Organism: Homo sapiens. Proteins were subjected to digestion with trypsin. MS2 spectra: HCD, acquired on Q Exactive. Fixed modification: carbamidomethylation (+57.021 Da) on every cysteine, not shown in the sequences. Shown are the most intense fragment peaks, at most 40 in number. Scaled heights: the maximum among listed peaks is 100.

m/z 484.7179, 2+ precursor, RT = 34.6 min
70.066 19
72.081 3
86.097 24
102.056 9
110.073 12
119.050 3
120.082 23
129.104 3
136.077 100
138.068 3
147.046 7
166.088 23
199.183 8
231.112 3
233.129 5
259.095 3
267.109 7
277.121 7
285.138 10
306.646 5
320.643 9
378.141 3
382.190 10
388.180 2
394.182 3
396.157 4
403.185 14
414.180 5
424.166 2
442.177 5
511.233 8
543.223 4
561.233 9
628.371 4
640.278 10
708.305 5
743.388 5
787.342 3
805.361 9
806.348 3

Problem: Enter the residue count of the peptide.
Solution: 7 residues long.

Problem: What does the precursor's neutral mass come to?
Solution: 967.421 Da, obtained as 2 × (m/z − 1.00728).

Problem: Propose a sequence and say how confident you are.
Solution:
#1 YPFHEEF (very high)

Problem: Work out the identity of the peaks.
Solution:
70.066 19 Imm-P
72.081 3 ?
86.097 24 ?
102.056 9 Imm-E
110.073 12 Imm-H
119.050 3 ?
120.082 23 Imm-F
129.104 3 ?
136.077 100 Imm-Y
138.068 3 ?
147.046 7 ?
166.088 23 y1
199.183 8 ?
231.112 3 ?
233.129 5 a2
259.095 3 int(EE)
267.109 7 int(HE)
277.121 7 y2-H2O
285.138 10 int(FH)
306.646 5 ?
320.643 9 ?
378.141 3 ?
382.190 10 int(PFH)
388.180 2 ?
394.182 3 y6-H2O²⁺
396.157 4 int(HEE)
403.185 14 y6²⁺
414.180 5 int(FHE)
424.166 2 ?
442.177 5 ?
511.233 8 int(PFHE)
543.223 4 y4-H2O
561.233 9 y4
628.371 4 ?
640.278 10 int(PFHEE)
708.305 5 y5
743.388 5 ?
787.342 3 y6-H2O
805.361 9 y6
806.348 3 ?

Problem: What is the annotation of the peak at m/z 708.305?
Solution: m/z 708.305 is y5: the last 5 residues (FHEEF), charge 1+.